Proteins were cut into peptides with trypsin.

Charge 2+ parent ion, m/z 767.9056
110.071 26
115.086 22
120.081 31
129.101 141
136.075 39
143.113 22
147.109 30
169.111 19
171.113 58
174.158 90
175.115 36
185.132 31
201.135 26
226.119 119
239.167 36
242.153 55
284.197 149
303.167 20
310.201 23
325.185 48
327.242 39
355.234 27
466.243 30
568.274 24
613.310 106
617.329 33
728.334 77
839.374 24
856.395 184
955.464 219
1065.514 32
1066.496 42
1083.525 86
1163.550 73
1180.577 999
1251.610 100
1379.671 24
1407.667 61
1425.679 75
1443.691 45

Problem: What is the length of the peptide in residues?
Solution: The peptide is 13 residues long.

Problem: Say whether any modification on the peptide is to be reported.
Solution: Nope.

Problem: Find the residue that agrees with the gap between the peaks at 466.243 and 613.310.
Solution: Peak-to-peak difference 147.067; matches phenylalanine (F), residue mass 147.068.

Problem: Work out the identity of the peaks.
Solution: 466.243 [y3+], 613.310 [y4+], 728.334 [y5+], 856.395 [y6+], 955.464 [y7+], 1083.525 [y8+], 1180.577 [y9+], 1251.610 [y10+], 171.113 [b2+], 284.197 [b3+], 355.234 [b4+], 839.374 [y6-NH3+], 1065.514 [y8-H2O+], 1066.496 [y8-NH3+], 1163.550 [y9-NH3+], 327.242 [a4+], 226.119 [internal PQ], 325.185 [internal PQV], 568.274 [internal PQVQD], 120.081 [imm. F], 136.075 [imm. Y]

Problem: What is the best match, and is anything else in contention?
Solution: LGLAPQVQDFYQR, 99%

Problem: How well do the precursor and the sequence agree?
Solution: The theoretical value, m/z 767.9043, yields a relative error of +1.7 ppm.

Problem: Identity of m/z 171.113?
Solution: That peak, m/z 171.113, is b2+: the first 2 residues (LG), charge 1+.